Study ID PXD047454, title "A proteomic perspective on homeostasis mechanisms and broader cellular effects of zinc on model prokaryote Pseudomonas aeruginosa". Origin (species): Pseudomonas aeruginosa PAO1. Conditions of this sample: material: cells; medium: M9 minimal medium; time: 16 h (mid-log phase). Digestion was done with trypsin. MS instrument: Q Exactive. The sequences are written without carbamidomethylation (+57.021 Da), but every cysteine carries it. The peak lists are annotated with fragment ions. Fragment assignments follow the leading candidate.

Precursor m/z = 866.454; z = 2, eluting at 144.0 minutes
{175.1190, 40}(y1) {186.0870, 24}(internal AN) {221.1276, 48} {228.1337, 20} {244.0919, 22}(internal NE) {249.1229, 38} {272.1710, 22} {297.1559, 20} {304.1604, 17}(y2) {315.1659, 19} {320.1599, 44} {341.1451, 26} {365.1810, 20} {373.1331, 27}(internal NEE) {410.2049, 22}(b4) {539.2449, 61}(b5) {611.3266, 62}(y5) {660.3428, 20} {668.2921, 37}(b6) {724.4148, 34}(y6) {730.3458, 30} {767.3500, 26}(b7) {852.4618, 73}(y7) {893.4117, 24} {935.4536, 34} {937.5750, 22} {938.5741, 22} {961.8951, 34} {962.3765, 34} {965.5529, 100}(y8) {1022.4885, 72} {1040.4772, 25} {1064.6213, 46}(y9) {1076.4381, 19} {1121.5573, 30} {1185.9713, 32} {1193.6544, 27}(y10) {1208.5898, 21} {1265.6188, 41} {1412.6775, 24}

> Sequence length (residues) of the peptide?
Number of residues: 15.

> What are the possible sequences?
{"(-17.03)-QLANEEVIQLGHIER": "99%"}
Likely interfering peptide: TFAFGSVSSTSGSLMPR (2+, m/z 866.42): b2 249.1229, y2 272.1710, b3 320.1599, y10 1022.4885, y11 1121.5573, y12 1208.5898, y13 1265.6188, y14 1412.6775